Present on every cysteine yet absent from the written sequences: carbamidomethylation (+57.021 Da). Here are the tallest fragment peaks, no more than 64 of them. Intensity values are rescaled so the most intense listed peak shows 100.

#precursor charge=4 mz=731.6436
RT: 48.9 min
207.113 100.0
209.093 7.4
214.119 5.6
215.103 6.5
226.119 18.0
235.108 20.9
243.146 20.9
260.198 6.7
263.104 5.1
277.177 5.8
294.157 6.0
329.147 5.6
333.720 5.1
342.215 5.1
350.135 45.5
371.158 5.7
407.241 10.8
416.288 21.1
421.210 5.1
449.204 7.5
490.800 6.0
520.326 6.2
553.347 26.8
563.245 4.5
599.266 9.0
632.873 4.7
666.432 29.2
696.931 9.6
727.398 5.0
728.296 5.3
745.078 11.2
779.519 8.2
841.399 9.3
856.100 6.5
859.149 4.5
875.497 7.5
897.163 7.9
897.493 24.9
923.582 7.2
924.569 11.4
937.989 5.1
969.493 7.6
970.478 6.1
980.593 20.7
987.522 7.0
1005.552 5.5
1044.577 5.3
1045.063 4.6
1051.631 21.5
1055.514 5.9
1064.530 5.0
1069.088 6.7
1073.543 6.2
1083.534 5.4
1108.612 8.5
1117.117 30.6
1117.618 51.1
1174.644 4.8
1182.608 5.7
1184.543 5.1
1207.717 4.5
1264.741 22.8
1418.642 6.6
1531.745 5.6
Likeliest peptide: SFDVNKPGSEIDELKGGVAGGSILHGVIK (prob. 0.99)
Modified residues: none
Formula: C129H211N35O42
Precursor error: +0.1 ppm
Bonds covered: 18 of 28
Protein: Eukaryotic translation initiation factor 2 subunit gamma (FUG_LOCUS477297, A0A2H3FVL4)
Taxon: Gibberella zeae
Observed mass: 2922.545 Da
Order not shown by the fragments: S1-F2, P7-I11, D12-E13, G17-V18, G21-S22, G26-V27, I28-K29
Fragment annotation:
207.113  a2+
214.119  internal-VN
215.103  internal-DV
235.108  b2+
243.146  internal-NK
260.198  y2+
263.104  internal-FD
277.177  y5++
294.157  internal-HGV
329.147  internal-DVN
333.720  y6++
342.215  internal-VNK
350.135  b3+
371.158  internal-PGSE
407.241  internal-LHGV
416.288  y4+
421.210  a4+
449.204  b4+
490.800  y10++
553.347  y5+
563.245  b5+
599.266  internal-PGSEID
632.873  y14++
666.432  y6+
696.931  y15++
727.398  precursor-NH3++++
745.078  y23+++
779.519  y7+
875.497  y18++
897.163  y27+++
923.582  y9+
980.593  y10+
1051.631  y11+
1064.530  b22-NH3++
1108.612  y23-NH3++
1117.117  y23++
1117.618  y23++ 13C
1207.717  y13+
1264.741  y14+
1418.642  b13+
1531.745  b14+

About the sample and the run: Organism(s): Fusarium graminearum. Cleaved with trypsin. Instrument for these spectra: Q Exactive.